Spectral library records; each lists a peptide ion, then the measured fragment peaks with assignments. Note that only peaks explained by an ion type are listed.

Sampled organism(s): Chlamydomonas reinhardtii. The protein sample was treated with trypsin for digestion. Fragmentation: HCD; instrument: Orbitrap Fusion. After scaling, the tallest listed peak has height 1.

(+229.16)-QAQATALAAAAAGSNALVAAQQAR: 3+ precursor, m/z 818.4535
(175.119,0.255) [y1]
(230.171,1.000) [tag ion]
(356.204,0.228) [y3-H2O]
(573.314,0.359) [y5]
(644.352,0.720) [y6]
(743.419,0.574) [y7]
(800.458,0.839) [b6]
(856.493,0.419) [y8]
(927.532,0.395) [y9]
(984.574,0.302) [b8]
(1041.582,0.420) [y10]
(1055.586,0.289) [b9]
(1128.605,0.258) [y11]
(1185.633,0.832) [y12]
(1256.669,0.621) [y13]
(1327.707,0.308) [y14]
Estimated probability: 98%

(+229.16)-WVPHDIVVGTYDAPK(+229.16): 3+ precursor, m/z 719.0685
(110.071,0.017) [immonium H]
(136.075,0.029) [immonium Y]
(230.171,0.071) [tag ion]
(235.120,0.013) [internal-PH]
(279.097,0.014) [internal-YD]
(328.188,0.011) [internal-DIV]
(350.145,0.055) [internal-PHD]
(375.219,0.087) [b4^2]
(376.275,0.105) [y1]
(416.249,0.038) [b1]
(432.732,1.000) [b5^2]
(473.329,0.434) [y2]
(487.321,0.017) [a2]
(489.275,0.554) [b6^2]
(515.319,0.227) [b2]
(538.810,0.256) [b7^2]
(544.367,0.275) [y3]
(588.340,0.054) [b8^2]
(612.374,0.024) [b3]
(616.855,0.026) [b9^2]
(617.359,0.026) [b9^2 isotope]
(658.375,0.075) [b10-H2O^2]
(659.392,0.174) [y4]
(667.378,0.012) [b10^2]
(713.392,0.014) [precursor-NH3^3]
(749.426,0.030) [b4]
(797.422,0.018) [b12-H2O^2]
(806.425,0.022) [b12^2]
(822.460,0.101) [y5]
(864.456,0.067) [b5]
(905.501,0.012) [y6-H2O]
(923.503,0.081) [y6]
(962.515,0.043) [y7-H2O]
(977.537,0.038) [b6]
(980.525,0.265) [y7]
(1048.607,0.012) [a7]
(1061.590,0.023) [y8-H2O]
(1062.581,0.015) [y8-NH3]
(1076.618,0.053) [b7]
(1079.593,0.147) [y8]
(1175.665,0.018) [b8]
(1178.659,0.045) [y9]
(1232.684,0.020) [b9]
(1333.746,0.011) [b10]
Estimated probability: 99%

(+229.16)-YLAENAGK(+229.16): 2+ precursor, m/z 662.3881
(230.170,1.000) [tag ion]
(365.239,0.268) [a1]
(376.276,0.160) [y1]
(393.234,0.699) [b1]
(433.298,0.344) [y2]
(478.328,0.121) [a2]
(504.335,0.249) [y3]
(506.319,0.545) [b2]
(549.363,0.032) [a3]
(577.355,0.427) [b3]
(601.353,0.076) [y4-NH3]
(618.379,0.466) [y4]
(653.384,0.200) [precursor-H2O^2]
(653.877,0.433) [precursor-NH3^2]
(678.403,0.088) [a4]
(706.400,0.414) [b4]
(729.415,0.048) [y5-H2O]
(730.396,0.029) [y5-NH3]
(747.421,0.407) [y5]
(792.445,0.040) [a5]
(800.454,0.021) [y6-H2O]
(801.429,0.031) [y6-NH3]
(818.459,0.729) [y6]
(820.442,0.328) [b5]
(863.487,0.056) [a6]
(891.481,0.253) [b6]
(914.518,0.051) [y7-NH3]
(931.544,0.645) [y7]
(948.501,0.096) [b7]
Estimated probability: 99%

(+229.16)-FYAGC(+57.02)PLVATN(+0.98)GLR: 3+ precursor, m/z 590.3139
(120.080,0.114) [immonium F]
(133.042,0.171) [immonium C(cam)]
(158.092,0.115) [y1-NH3]
(175.119,0.579) [y1]
(230.170,0.402) [tag ion]
(271.176,0.109) [y2-NH3]
(345.223,0.339) [y3]
(349.239,0.095) [a1]
(377.238,0.204) [b1]
(460.253,0.409) [y4]
(512.315,0.089) [a2]
(540.297,0.195) [b2]
(561.301,0.206) [y5]
(611.339,0.209) [b3]
(632.337,0.720) [y6]
(668.364,0.438) [b4]
(731.408,0.642) [y7]
(800.398,0.344) [a5]
(828.392,1.000) [b5]
(844.487,0.125) [y8]
(941.534,0.198) [y9]
(1038.524,0.121) [b7]
Estimated probability: 99%

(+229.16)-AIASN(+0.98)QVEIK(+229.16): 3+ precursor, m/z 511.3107
(101.071,0.042) [immonium Q]
(102.055,0.026) [immonium E]
(185.055,0.019) [internal-SN(+0.98)-H2O]
(201.123,0.025) [internal-VE-CO]
(203.066,0.057) [internal-SN(+0.98)]
(229.119,0.043) [internal-VE]
(230.171,0.107) [tag ion]
(244.093,0.087) [internal-N(+0.98)Q]
(245.183,0.012) [y2^2]
(256.093,0.030) [internal-ASN(+0.98)-H2O]
(273.210,0.013) [a1]
(274.104,0.018) [internal-ASN(+0.98)]
(301.207,0.077) [b1]
(313.115,0.021) [internal-SN(+0.98)Q-H2O]
(331.124,0.028) [internal-SN(+0.98)Q]
(376.276,0.794) [y1]
(386.296,0.022) [a2]
(414.292,0.286) [b2]
(457.335,0.014) [a3]
(485.329,0.414) [b3]
(489.361,0.708) [y2]
(544.364,0.020) [a4]
(554.351,0.131) [b4-H2O]
(572.362,0.290) [b4]
(600.393,0.192) [y3-H2O]
(618.404,0.995) [y3]
(669.376,0.026) [b5-H2O]
(687.389,0.669) [b5]
(717.474,0.243) [y4]
(787.453,0.141) [a6]
(797.431,0.036) [b6-H2O]
(815.448,1.000) [b6]
(828.508,0.015) [y5-NH3]
(886.521,0.022) [a7]
(897.484,0.018) [b7-NH3]
(914.519,0.098) [b7]
(1043.560,0.092) [b8]
Estimated probability: 99%